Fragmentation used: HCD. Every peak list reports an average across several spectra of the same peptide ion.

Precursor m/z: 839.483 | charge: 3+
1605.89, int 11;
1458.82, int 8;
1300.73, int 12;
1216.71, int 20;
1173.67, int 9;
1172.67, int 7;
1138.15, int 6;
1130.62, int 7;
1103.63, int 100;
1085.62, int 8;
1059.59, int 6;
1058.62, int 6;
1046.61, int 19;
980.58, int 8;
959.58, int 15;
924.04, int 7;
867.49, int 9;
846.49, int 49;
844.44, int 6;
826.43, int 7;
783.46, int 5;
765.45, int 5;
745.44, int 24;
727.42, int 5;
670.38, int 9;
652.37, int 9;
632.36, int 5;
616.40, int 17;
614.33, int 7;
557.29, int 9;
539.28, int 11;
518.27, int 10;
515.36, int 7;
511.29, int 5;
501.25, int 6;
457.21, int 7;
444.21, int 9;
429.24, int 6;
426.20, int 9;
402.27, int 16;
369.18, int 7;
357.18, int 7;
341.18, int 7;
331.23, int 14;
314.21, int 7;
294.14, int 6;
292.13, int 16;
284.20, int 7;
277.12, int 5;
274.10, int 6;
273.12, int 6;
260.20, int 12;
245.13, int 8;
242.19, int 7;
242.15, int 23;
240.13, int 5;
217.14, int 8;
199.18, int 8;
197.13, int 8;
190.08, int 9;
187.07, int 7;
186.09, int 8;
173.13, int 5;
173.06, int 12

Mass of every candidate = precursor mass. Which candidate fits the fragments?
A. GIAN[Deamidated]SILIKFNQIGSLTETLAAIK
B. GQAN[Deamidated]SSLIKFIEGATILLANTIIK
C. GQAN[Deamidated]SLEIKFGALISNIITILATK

GIAN[Deamidated]SILIKFNQIGSLTETLAAIK (A). Per candidate, the matched b and y ions number 27 for A, 3 for B and 2 for C.

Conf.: very high
Peak assignments: 260.20: y2+ | 331.23: y3+ | 402.27: y4+ | 515.36: y5+ | 616.40: y6+ | 745.44: y7+ | 846.49: y8+ | 959.58: y9+ | 1046.61: y10+ | 1103.63: y11+ | 1216.71: y12+ | 1458.82: y14+ | 1605.89: y15+ | 867.49: y16++ | 924.04: y17++ | 980.58: y18++ | 1138.15: y21++ | 1173.67: y22++ | 242.15: b3+ | 357.18: b4+ | 444.21: b5+ | 557.29: b6+ | 670.38: b7+ | 783.46: b8+ | 1058.62: b10+ | 1172.67: b11+ | 1300.73: b12+ | 242.19: y2-H2O+ | 314.21: y3-NH3+ | 1085.62: y11-H2O+ | 426.20: b5-H2O+ | 539.28: b6-H2O+ | 652.37: b7-H2O+ | 765.45: b8-H2O+ | 187.07: internal AN[Deamidated] | 274.10: internal AN[Deamidated]S | 429.24: internal N[Deamidated]SIL | 518.27: internal KFNQ